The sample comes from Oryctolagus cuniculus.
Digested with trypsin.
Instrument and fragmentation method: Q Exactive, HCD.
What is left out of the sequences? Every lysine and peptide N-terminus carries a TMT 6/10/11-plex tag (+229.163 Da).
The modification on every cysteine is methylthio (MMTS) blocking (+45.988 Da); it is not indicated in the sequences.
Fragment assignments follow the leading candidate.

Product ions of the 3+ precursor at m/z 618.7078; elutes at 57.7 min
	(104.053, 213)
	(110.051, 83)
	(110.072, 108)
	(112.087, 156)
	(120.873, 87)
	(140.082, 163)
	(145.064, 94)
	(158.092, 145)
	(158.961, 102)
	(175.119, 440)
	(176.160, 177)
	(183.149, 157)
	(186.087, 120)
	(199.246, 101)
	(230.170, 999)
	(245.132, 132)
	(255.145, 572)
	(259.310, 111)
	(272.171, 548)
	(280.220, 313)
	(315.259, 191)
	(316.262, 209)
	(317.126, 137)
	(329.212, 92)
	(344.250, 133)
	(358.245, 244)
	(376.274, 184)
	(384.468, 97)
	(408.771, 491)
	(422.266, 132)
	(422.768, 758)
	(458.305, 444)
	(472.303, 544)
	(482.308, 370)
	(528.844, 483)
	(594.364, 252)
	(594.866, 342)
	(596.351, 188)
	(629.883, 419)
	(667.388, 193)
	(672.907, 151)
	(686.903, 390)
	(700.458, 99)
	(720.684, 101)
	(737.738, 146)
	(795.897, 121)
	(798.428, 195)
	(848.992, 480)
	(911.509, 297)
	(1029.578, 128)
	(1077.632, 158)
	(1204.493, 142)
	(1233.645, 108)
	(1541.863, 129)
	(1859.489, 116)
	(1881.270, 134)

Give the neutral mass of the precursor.
The neutral mass is 1853.102 Da, from (m/z − 1.00728) × 3.

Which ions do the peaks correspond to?
- imm M, 104.05
- imm R-NH3, 112.09
- y1-NH3+, 158.09
- y1+, 175.12
- int AN, 186.09
- whole tag, 230.17
- int LM, 245.13
- y2-NH3+, 255.15
- y2+, 272.17
- int MAN, 317.13
- b2++, 358.25
- b3++, 422.77
- b4++, 472.30
- y4+, 482.31
- b5++, 528.84
- b6++, 594.36
- b6++ iso1, 594.87
- y5+, 596.35
- b7++, 629.88
- y6+, 667.39
- b8++, 686.90
- y7+, 798.43
- y8+, 911.51

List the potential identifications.
KQEVLMANPIPR
Confidence in the match: confident

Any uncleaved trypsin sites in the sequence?
The sequence shows 1: after K1.

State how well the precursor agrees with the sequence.
Calculated m/z 618.7060 implies an error of +2.9 ppm.

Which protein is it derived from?
Dehydrogenase/reductase SDR family member 7C (DHRS7C, G1SUE0), residues 269 to 280.